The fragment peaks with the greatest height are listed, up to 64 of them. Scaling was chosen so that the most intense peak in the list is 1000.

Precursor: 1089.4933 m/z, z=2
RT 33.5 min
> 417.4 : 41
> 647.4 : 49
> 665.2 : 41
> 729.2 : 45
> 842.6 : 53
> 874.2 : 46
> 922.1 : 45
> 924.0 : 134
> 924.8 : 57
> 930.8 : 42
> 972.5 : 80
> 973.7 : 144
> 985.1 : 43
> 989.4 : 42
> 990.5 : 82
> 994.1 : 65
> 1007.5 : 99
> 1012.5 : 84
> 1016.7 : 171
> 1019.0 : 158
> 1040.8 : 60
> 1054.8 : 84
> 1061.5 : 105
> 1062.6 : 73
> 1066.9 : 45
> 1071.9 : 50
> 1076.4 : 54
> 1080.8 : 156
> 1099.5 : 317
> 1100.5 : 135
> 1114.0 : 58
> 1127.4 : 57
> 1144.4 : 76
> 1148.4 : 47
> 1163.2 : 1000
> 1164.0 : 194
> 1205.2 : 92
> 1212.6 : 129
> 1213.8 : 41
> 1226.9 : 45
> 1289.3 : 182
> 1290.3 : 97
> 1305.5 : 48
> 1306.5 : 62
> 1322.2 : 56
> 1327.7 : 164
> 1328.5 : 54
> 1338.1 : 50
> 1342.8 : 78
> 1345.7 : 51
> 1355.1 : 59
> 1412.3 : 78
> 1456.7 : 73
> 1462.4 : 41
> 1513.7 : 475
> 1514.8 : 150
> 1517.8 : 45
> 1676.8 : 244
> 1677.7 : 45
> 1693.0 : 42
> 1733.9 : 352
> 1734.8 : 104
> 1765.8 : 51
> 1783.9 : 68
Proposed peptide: MTVIGYGEDISEEETETFK
Confidence: 99%
Modified residues: none
Elemental formula: C94H144N20O37S
Precursor mass error: -0.1 ppm
Intensity explained: 44%
Backbone bonds with an ion: 11 of 18
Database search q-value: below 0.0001
Precursor neutral mass: 2176.972 Da
Residues whose order the peaks leave open: M1-T2, E12-E16, T17-K19
Explained peaks: y13 at 1513.7 | y15 at 1733.9 | y9 at 1099.5 | y14 at 1676.8 | y11 at 1327.7 | parent-H2O(2+) at 1080.8 | y13 iso1 at 1514.8 | y17(2+) at 973.7 | y9 iso1 at 1100.5 | y16(2+) at 924.0 | y10 at 1212.6 | b10-H2O at 1061.5 | y15 iso1 at 1734.8 | y8 at 1012.5 | y12 at 1456.7 | b16 at 1783.9 | y11 iso1 at 1328.5 | b16-H2O at 1765.8 | b6-H2O at 647.4 | y14 iso1 at 1677.7 | a4 at 417.4 | y10 iso1 at 1213.8

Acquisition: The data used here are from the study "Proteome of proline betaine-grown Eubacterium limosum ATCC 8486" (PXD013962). The biological source of the sample is Eubacterium limosum. Sample conditions: strain: ATCC 8486; material: cells; medium: defined medium with 50 mM proline betaine; treatment: growth substrate proline betaine. Enzyme: trypsin. What were the spectra measured on? Orbitrap Fusion. The fragment scans are low resolution (about ±0.5 m/z).